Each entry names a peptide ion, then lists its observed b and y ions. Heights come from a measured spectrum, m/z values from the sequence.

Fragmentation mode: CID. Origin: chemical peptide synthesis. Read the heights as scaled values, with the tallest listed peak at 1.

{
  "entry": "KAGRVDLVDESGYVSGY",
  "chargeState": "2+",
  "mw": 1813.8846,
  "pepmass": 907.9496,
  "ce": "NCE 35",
  "peaks": [[326.135,0.03,"y3+"],[413.262,0.05,"b4+"],[425.203,0.05,"y4+"],[477.772,0.02,"b9++"],[512.330,0.04,"b5+"],[542.293,0.02,"b10++"],[585.809,0.02,"b11++"],[588.266,0.03,"y5+"],[614.320,0.03,"b12++"],[627.357,0.22,"b6+"],[645.288,0.03,"y6+"],[695.852,0.34,"b13++"],[732.320,0.12,"y7+"],[740.441,0.14,"b7+"],[745.386,0.55,"b14++"],[779.873,0.08,"y14++"],[788.902,0.27,"b15++"],[808.384,0.37,"y15++"],[817.413,1.00,"b16++"],[839.510,0.30,"b8+"],[861.362,0.16,"y8+"],[954.537,0.47,"b9+"],[976.389,0.05,"y9+"],[1075.458,0.03,"y10+"],[1083.579,0.22,"b10+"],[1170.611,0.07,"b11+"],[1188.542,0.06,"y11+"],[1227.633,0.07,"b12+"],[1303.569,0.01,"y12+"],[1390.696,0.14,"b13+"],[1402.637,0.03,"y13+"],[1489.765,0.05,"b14+"],[1558.738,0.01,"y14+"],[1576.797,0.01,"b15+"],[1615.760,0.03,"y15+"],[1633.818,0.01,"b16+"],[1686.797,0.03,"y16+"]]
}

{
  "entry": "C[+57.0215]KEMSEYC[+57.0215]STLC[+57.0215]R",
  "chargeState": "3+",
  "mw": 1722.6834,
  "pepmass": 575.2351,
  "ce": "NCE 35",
  "peaks": [[175.119,0.05,"y1+"],[275.112,0.02,"b4++"],[275.144,0.02,"y4++"],[289.133,0.03,"b2+"],[318.628,0.05,"b5++"],[318.660,0.05,"y5++"],[335.150,0.29,"y2+"],[383.149,0.10,"b6++"],[398.676,0.30,"y6++"],[418.175,0.02,"b3+"],[448.234,0.38,"y3+"],[464.681,0.52,"b7++"],[480.207,0.40,"y7++"],[544.696,0.67,"b8++"],[544.729,0.67,"y8++"],[549.216,0.43,"b4+"],[549.281,0.43,"y4+"],[588.212,0.18,"b9++"],[588.245,0.18,"y9++"],[636.248,1.00,"b5+"],[636.313,1.00,"y5+"],[638.736,0.16,"b10++"],[653.765,0.02,"y10++"],[695.278,0.23,"b11++"],[718.286,0.07,"y11++"],[765.291,0.32,"b6+"],[775.293,0.17,"b12++"],[782.334,0.01,"y12++"],[796.344,0.40,"y6+"],[928.354,0.22,"b7+"],[959.407,0.06,"y7+"],[1088.385,0.05,"b8+"],[1088.450,0.05,"y8+"],[1175.417,0.01,"b9+"],[1175.482,0.01,"y9+"],[1276.464,0.01,"b10+"],[1389.548,0.01,"b11+"]]
}

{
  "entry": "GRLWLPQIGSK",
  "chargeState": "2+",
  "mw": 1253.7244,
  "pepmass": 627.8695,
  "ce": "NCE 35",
  "peaks": [[214.130,0.05,"b2+"],[234.145,0.06,"y2+"],[266.658,0.01,"y5++"],[291.166,0.23,"y3+"],[315.184,0.01,"y6++"],[327.214,0.04,"b3+"],[362.219,0.03,"b6++"],[404.250,0.32,"y4+"],[426.248,0.10,"b7++"],[482.790,0.06,"b8++"],[511.301,0.05,"b9++"],[513.293,0.38,"b4+"],[521.308,0.03,"y9++"],[532.309,0.11,"y5+"],[554.817,0.10,"b10++"],[599.359,1.00,"y10++"],[629.362,0.01,"y6+"],[723.430,0.04,"b6+"],[742.446,0.16,"y7+"],[851.489,0.44,"b7+"],[928.525,0.09,"y8+"],[964.573,0.39,"b8+"],[1021.594,0.20,"b9+"],[1041.609,0.11,"y9+"],[1108.626,0.24,"b10+"],[1197.710,0.01,"y10+"]]
}

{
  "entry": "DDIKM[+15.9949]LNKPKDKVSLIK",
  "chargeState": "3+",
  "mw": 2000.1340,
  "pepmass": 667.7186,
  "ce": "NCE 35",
  "peaks": [[231.061,0.02,"b2+"],[260.197,0.05,"y2+"],[280.194,0.02,"y5++"],[310.141,0.01,"b5++"],[344.145,0.06,"b3+"],[344.242,0.06,"y6++"],[373.281,0.04,"y3+"],[423.705,0.01,"b7++"],[460.313,0.06,"y4+"],[472.240,0.08,"b4+"],[514.329,0.25,"y9++"],[536.279,0.04,"b9++"],[559.381,0.10,"y5+"],[578.377,0.21,"y10++"],[600.326,0.21,"b10++"],[619.276,0.80,"b5+"],[635.398,0.36,"y11++"],[687.476,0.19,"y6+"],[691.940,0.18,"y12++"],[732.360,0.09,"b6+"],[765.458,0.76,"y13++"],[771.421,0.11,"b13++"],[802.503,0.24,"y7+"],[814.937,0.11,"b14++"],[829.505,0.44,"y14++"],[846.403,0.14,"b7+"],[871.479,0.17,"b15++"],[886.047,0.06,"y15++"],[928.021,1.00,"b16++"],[930.598,0.12,"y8+"],[943.561,0.04,"y16++"],[974.498,0.13,"b8+"],[1027.651,0.21,"y9+"],[1071.550,0.02,"b9+"],[1155.746,0.01,"y10+"],[1269.789,0.01,"y11+"],[1314.672,0.01,"b11+"]]
}

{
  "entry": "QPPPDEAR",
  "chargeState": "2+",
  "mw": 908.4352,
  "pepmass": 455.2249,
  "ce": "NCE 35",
  "peaks": [[175.119,0.06,"y1+"],[226.119,0.02,"b2+"],[246.156,0.09,"y2+"],[294.143,0.01,"y5++"],[342.669,1.00,"y6++"],[375.199,0.04,"y3+"],[391.196,0.06,"y7++"],[420.224,0.08,"b4+"],[490.226,0.03,"y4+"],[535.251,0.05,"b5+"],[587.278,0.13,"y5+"],[664.294,0.03,"b6+"],[684.331,0.16,"y6+"],[735.331,0.02,"b7+"],[781.384,0.01,"y7+"]]
}

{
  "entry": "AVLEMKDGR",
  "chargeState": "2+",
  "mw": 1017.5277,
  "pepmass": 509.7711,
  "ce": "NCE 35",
  "peaks": [[171.113,0.07,"b2+"],[175.119,0.03,"y1+"],[232.140,0.85,"y2+"],[238.135,0.01,"y4++"],[284.197,0.06,"b3+"],[303.655,0.04,"y5++"],[336.691,0.01,"b6++"],[347.167,0.13,"y3+"],[368.176,0.05,"y6++"],[394.205,0.01,"b7++"],[413.239,0.10,"b4+"],[422.715,0.01,"b8++"],[424.718,0.90,"y7++"],[474.253,0.11,"y8++"],[475.262,0.21,"y4+"],[544.280,0.06,"b5+"],[606.303,0.39,"y5+"],[672.375,0.04,"b6+"],[735.345,0.34,"y6+"],[787.402,1.00,"b7+"],[844.423,0.06,"b8+"],[848.429,0.32,"y7+"]]
}

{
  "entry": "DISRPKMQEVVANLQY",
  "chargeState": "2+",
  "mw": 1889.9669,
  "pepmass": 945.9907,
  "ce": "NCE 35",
  "peaks": [[310.140,0.02,"y2+"],[316.150,0.01,"b3+"],[423.224,0.05,"y3+"],[472.251,0.14,"b4+"],[478.753,0.02,"b8++"],[537.267,0.05,"y4+"],[543.274,0.02,"b9++"],[569.304,0.02,"b5+"],[592.808,0.06,"b10++"],[608.304,0.06,"y5+"],[642.342,0.05,"b11++"],[677.861,0.11,"b12++"],[697.399,0.11,"b6+"],[707.372,0.08,"y6+"],[710.369,0.02,"y12++"],[734.882,0.08,"b13++"],[788.419,0.12,"y13++"],[791.424,0.36,"b14++"],[806.441,0.17,"y7+"],[828.440,0.13,"b7+"],[855.454,1.00,"b15++"],[888.477,0.46,"y15++"],[935.483,0.03,"y8+"],[956.498,0.07,"b8+"],[1063.542,0.05,"y9+"],[1085.541,0.16,"b9+"],[1184.609,0.27,"b10+"],[1194.582,0.03,"y10+"],[1283.678,0.49,"b11+"],[1322.677,0.01,"y11+"],[1354.715,0.23,"b12+"],[1419.730,0.05,"y12+"],[1468.758,0.10,"b13+"],[1575.831,0.01,"y13+"],[1581.842,0.12,"b14+"],[1662.863,0.01,"y14+"],[1709.900,0.01,"b15+"]]
}

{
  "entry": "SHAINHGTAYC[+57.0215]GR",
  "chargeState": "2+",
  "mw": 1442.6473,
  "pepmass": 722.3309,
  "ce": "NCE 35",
  "peaks": [[225.098,0.23,"b2+"],[232.140,0.03,"y2+"],[296.135,0.54,"b3+"],[392.171,0.07,"y3+"],[392.674,0.07,"y7++"],[409.219,0.10,"b4+"],[461.203,0.11,"y8++"],[518.225,0.04,"y9++"],[523.262,0.30,"b5+"],[555.234,0.12,"y4+"],[606.764,0.05,"b11++"],[610.285,0.67,"y11++"],[626.271,0.33,"y5+"],[635.275,0.15,"b12++"],[660.321,0.67,"b6+"],[678.815,0.44,"y12++"],[727.319,0.13,"y6+"],[784.341,0.82,"y7+"],[818.390,0.04,"b8+"],[889.427,0.11,"b9+"],[921.400,0.90,"y8+"],[1035.443,1.00,"y9+"],[1052.491,0.14,"b10+"],[1148.527,0.47,"y10+"],[1212.521,0.08,"b11+"],[1219.564,0.45,"y11+"],[1269.543,0.09,"b12+"]]
}

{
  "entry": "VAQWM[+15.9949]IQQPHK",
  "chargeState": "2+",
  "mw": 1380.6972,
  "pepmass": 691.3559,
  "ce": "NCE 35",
  "peaks": [[284.172,0.14,"y2+"],[299.171,0.22,"b3+"],[319.174,0.01,"y5++"],[375.716,0.01,"y6++"],[381.224,1.00,"y3+"],[449.234,0.01,"y7++"],[485.251,0.20,"b4+"],[509.283,0.35,"y4+"],[542.274,0.28,"y8++"],[606.303,0.55,"y9++"],[618.303,0.18,"b10++"],[632.286,0.30,"b5+"],[637.342,0.67,"y5+"],[641.822,0.49,"y10++"],[745.370,0.35,"b6+"],[750.426,0.73,"y6+"],[873.429,0.51,"b7+"],[897.461,0.66,"y7+"],[1001.487,0.88,"b8+"],[1083.540,0.77,"y8+"],[1098.540,0.03,"b9+"],[1211.599,0.05,"y9+"],[1235.599,0.18,"b10+"],[1282.636,0.01,"y10+"]]
}

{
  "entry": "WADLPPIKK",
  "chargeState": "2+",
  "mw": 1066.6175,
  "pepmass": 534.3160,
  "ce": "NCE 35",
  "peaks": [[243.176,0.01,"y4++"],[258.124,0.22,"b2+"],[275.208,0.05,"y2+"],[291.702,0.01,"y5++"],[348.244,0.01,"y6++"],[373.151,0.47,"b3+"],[388.292,0.01,"y3+"],[405.758,0.04,"y7++"],[441.276,0.09,"y8++"],[485.345,0.09,"y4+"],[486.235,0.24,"b4+"],[582.397,1.00,"y5+"],[583.287,0.34,"b5+"],[680.340,0.01,"b6+"],[695.481,0.42,"y6+"],[793.424,0.13,"b7+"],[810.508,0.91,"y7+"],[881.545,0.19,"y8+"],[921.519,0.08,"b8+"]]
}

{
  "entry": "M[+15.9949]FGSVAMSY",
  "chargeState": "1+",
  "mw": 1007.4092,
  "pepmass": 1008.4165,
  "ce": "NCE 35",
  "peaks": [[295.111,0.09,"b2+"],[352.133,0.26,"b3+"],[400.154,0.05,"y3+"],[439.165,0.13,"b4+"],[471.191,0.04,"y4+"],[538.233,0.29,"b5+"],[570.259,0.18,"y5+"],[609.270,0.67,"b6+"],[657.291,0.08,"y6+"],[714.313,0.17,"y7+"],[740.311,0.75,"b7+"],[827.343,1.00,"b8+"],[861.381,0.04,"y8+"]]
}

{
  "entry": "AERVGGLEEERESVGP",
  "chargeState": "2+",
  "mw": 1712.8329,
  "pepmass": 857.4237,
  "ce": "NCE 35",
  "peaks": [[272.160,0.01,"y3+"],[357.188,0.07,"b3+"],[456.257,0.03,"b4+"],[471.238,0.01,"b9++"],[513.278,0.03,"b5+"],[535.759,0.01,"b10++"],[570.299,0.03,"b6+"],[601.288,0.01,"y11++"],[613.810,0.12,"b11++"],[644.336,0.29,"y6+"],[678.331,0.12,"b12++"],[679.333,0.01,"y13++"],[683.383,0.07,"b7+"],[721.847,0.08,"b13++"],[757.384,1.00,"y14++"],[771.381,0.30,"b14++"],[773.379,0.41,"y7+"],[799.892,0.35,"b15++"],[812.426,0.35,"b8+"],[902.421,0.27,"y8+"],[941.469,0.37,"b9+"],[1031.464,0.08,"y9+"],[1070.511,0.16,"b10+"],[1144.548,0.11,"y10+"],[1201.570,0.07,"y11+"],[1258.591,0.20,"y12+"],[1357.659,0.10,"y13+"],[1513.760,0.01,"y14+"]]
}

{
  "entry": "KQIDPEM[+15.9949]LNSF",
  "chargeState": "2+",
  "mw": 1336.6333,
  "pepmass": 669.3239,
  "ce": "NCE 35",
  "peaks": [[253.118,0.10,"y2+"],[257.161,0.01,"b2+"],[356.187,0.01,"b6++"],[367.161,0.04,"y3+"],[370.245,0.19,"b3+"],[429.705,0.01,"b7++"],[480.245,0.04,"y4+"],[485.272,0.60,"b4+"],[486.247,0.15,"b8++"],[543.268,0.13,"b9++"],[582.325,0.01,"b5+"],[586.784,1.00,"b10++"],[627.281,0.06,"y5+"],[711.367,0.10,"b6+"],[756.323,0.01,"y6+"],[853.376,0.41,"y7+"],[858.403,0.15,"b7+"],[968.403,0.18,"y8+"],[971.487,0.22,"b8+"],[1081.487,0.02,"y9+"],[1085.530,0.21,"b9+"],[1172.562,0.02,"b10+"],[1209.546,0.01,"y10+"]]
}

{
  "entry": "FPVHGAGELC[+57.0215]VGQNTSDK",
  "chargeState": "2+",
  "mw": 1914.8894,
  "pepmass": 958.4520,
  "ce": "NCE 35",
  "peaks": [[344.197,0.01,"b3+"],[349.172,0.03,"y3+"],[450.219,0.03,"y4+"],[481.256,0.12,"b4+"],[504.724,0.01,"y9++"],[538.277,0.02,"b5+"],[561.266,0.01,"y10++"],[564.262,0.07,"y5+"],[584.284,0.01,"b11++"],[609.314,0.09,"b6+"],[625.788,0.05,"y11++"],[654.298,0.01,"y12++"],[666.336,0.02,"b7+"],[676.824,0.02,"b13++"],[692.321,0.02,"y6+"],[718.328,0.01,"y14++"],[733.846,0.02,"b14++"],[749.342,0.25,"y7+"],[786.857,1.00,"y15++"],[795.378,0.12,"b8+"],[827.886,0.03,"b16++"],[836.391,0.11,"y16++"],[848.411,0.07,"y8+"],[885.399,0.23,"b17++"],[908.462,0.14,"b9+"],[1008.441,0.15,"y9+"],[1068.493,0.08,"b10+"],[1121.526,0.15,"y10+"],[1167.562,0.27,"b11+"],[1224.583,0.05,"b12+"],[1250.568,0.03,"y11+"],[1307.590,0.15,"y12+"],[1352.642,0.09,"b13+"],[1378.627,0.08,"y13+"],[1435.648,0.35,"y14+"],[1466.685,0.04,"b14+"],[1567.732,0.03,"b15+"],[1572.707,0.09,"y15+"],[1654.764,0.01,"b16+"],[1671.776,0.04,"y16+"],[1769.791,0.04,"b17+"]]
}